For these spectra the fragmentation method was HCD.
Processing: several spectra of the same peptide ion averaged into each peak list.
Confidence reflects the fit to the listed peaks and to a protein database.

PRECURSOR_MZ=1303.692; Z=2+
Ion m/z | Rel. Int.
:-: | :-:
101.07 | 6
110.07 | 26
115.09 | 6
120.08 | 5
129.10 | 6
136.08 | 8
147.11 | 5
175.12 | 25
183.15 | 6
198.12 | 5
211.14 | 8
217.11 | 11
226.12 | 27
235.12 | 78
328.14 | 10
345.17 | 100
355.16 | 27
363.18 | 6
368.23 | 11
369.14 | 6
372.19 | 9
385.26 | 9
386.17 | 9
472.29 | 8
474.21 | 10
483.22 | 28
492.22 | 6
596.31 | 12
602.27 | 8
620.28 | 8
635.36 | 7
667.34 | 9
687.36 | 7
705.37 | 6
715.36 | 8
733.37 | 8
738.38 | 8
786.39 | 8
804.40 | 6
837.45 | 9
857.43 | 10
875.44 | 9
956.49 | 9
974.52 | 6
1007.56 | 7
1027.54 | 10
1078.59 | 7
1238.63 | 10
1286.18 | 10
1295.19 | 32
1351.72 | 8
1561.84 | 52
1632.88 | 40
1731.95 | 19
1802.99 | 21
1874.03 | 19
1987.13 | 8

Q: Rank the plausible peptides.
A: HPQEQLAAVAPLLC[+57.0215]AGITTYSPLR (confidence 0.99)

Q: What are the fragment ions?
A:
345.17  b3-H2O
235.12  b2
1561.84  y14
1632.88  y15
1295.19  parent-NH3^2
483.22  int. PQEQ
226.12  int. PQ
355.16  int. PQE
110.07  H immonium
175.12  y1
1802.99  y17
1874.03  y18
1731.95  y16
596.31  int. PQEQL
368.23  y3-NH3
217.11  b2-H2O
1238.63  y11
1027.54  b10-H2O
857.43  b8-H2O
474.21  b4-H2O
956.49  b9-H2O
667.34  y12-H2O^2
837.45  y7
875.44  b8
385.26  y3
386.17  int. QEQ
786.39  b7-H2O
211.14  int. PL
620.28  b5
136.08  Y immonium
1351.72  y12
602.27  b5-H2O
472.29  y4
1987.13  y19
733.37  b6
715.36  b6-H2O
1007.56  y9
1078.59  y10
635.36  y5
363.18  b3
101.07  Q immonium
804.40  b7
974.52  b9
183.15  int. PL-CO
705.37  a6
492.22  b4
198.12  int. PQ-CO

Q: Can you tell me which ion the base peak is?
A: The annotation at m/z 345.17 is b3-H2O, which stands for the first 3 residues (HPQ), charge 1+ after loss of water.

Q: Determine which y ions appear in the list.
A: y1, y3, y4, y5, y7, y9, y10, y11, y12, y14, y15, y16, y17, y18 and y19.

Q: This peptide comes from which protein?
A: Aldehyde reductase YahK (yahK, P75691), residues 145 to 168.